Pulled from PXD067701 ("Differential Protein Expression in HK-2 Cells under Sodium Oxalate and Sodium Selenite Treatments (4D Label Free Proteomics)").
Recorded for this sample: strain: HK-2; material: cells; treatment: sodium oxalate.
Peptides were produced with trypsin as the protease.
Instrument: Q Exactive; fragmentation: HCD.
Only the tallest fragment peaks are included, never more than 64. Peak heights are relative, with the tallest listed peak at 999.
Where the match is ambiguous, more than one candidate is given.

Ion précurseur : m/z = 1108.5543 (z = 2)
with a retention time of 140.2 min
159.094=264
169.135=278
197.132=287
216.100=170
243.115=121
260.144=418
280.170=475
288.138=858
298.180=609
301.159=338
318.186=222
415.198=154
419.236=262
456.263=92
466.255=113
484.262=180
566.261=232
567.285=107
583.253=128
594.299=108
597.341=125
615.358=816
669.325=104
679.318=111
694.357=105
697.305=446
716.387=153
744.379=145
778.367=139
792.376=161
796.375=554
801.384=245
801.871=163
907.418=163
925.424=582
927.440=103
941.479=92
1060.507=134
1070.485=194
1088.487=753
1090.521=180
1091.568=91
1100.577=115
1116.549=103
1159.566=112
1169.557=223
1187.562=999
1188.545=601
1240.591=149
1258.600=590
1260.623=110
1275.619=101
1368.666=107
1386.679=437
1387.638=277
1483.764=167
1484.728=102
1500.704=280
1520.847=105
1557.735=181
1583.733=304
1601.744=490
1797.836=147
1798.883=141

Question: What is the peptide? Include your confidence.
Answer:
  EALDHMVEYVAQNTPVTWL 99%

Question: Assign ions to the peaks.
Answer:
318.186,y2
419.236,y3
615.358,y5
566.261,b5
697.305,b6
796.375,b7
925.424,b8
1088.487,b9
1187.562,b10
1258.600,b11
1386.679,b12
1500.704,b13
1601.744,b14
801.384,b14²⁺
1797.836,b16
597.341,y5-H2O
941.479,y8-NH3
778.367,b7-H2O
907.418,b8-H2O
1070.485,b9-H2O
1169.557,b10-H2O
1240.591,b11-H2O
1368.666,b12-H2O
1583.733,b14-H2O
792.376,b14-H2O²⁺
1159.566,a10
169.135,int(PV-CO)
197.132,int(PV)
216.100,int(NT)
260.144,int(TW-CO)
280.170,int(TPV-H2O)
288.138,int(TW)
298.180,int(TPV)
415.198,int(AQNT)
484.262,int(PVTW)
159.094,immonium W

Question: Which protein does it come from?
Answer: Perilipin-3 (PLIN3, O60664), residues 399 to 417.

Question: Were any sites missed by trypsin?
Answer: It has none.

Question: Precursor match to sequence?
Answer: m/z (calc) = 1108.5383; error = +14.5 ppm.

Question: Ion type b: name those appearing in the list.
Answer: b5, b6, b7, b8, b9, b10, b11, b12, b13, b14 and b16.